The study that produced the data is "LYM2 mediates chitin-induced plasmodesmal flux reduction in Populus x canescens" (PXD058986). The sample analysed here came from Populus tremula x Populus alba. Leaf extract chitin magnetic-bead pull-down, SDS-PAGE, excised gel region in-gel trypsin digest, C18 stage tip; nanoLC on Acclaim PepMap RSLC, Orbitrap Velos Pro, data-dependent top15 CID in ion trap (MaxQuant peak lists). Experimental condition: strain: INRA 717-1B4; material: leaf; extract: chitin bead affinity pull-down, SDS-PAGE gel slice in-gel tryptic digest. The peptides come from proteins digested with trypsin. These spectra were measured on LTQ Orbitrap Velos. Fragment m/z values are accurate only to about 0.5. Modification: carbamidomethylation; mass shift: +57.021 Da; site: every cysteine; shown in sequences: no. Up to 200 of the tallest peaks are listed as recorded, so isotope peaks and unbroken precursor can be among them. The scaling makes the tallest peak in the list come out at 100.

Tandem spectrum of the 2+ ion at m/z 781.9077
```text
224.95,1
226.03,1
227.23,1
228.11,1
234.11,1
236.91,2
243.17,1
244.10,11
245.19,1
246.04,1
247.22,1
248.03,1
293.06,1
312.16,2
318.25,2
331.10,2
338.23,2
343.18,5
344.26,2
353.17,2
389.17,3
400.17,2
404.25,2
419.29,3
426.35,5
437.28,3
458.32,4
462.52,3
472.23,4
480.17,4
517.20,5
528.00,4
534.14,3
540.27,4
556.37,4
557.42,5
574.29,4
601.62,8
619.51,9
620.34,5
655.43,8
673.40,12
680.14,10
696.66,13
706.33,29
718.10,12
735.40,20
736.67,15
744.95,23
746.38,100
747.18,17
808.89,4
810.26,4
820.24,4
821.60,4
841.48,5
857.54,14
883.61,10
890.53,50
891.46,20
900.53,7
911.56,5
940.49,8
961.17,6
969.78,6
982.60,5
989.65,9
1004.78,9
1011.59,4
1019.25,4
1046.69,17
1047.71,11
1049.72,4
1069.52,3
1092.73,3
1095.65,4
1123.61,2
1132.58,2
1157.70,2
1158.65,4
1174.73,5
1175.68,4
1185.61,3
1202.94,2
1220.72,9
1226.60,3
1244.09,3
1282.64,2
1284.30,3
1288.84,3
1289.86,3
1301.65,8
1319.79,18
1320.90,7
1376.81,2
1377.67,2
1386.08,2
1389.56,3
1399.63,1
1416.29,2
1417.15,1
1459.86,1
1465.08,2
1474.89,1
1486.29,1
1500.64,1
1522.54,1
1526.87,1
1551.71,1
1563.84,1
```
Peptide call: VSSDQGVLASFEVPK (almost certain)
Modifications: none
Chemical formula: C69H111N17O24
Intensity explained: 41%
Bonds covered: 11 of 14
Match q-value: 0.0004
Residues whose order the peaks leave open: V1-S2, L8-A9, P14-K15
Matched peaks: y2+ at 244.10, y3+ at 343.18, y4+ at 472.23, y5+ at 619.51, y6+ at 706.33, y8+ at 890.53, y9+ at 989.65, y10+ at 1046.69, y11+ at 1174.73, y12+ at 1289.86, y13+ at 1376.81, b4+ at 389.17, b5+ at 517.20, b6+ at 574.29, b7+ at 673.40, b9+ at 857.54, b12+ at 1220.72, b13+ at 1319.79, y11-NH3+ at 1157.70, y13-H2O++ at 680.14, b6-H2O+ at 556.37, b6-NH3+ at 557.42, b7-H2O+ at 655.43, b13-H2O+ at 1301.65, y8+ M+1 at 891.46, y10+ M+1 at 1047.71, y11+ M+1 at 1175.68, b13+ M+1 at 1320.90, y13+ M+1 at 1377.67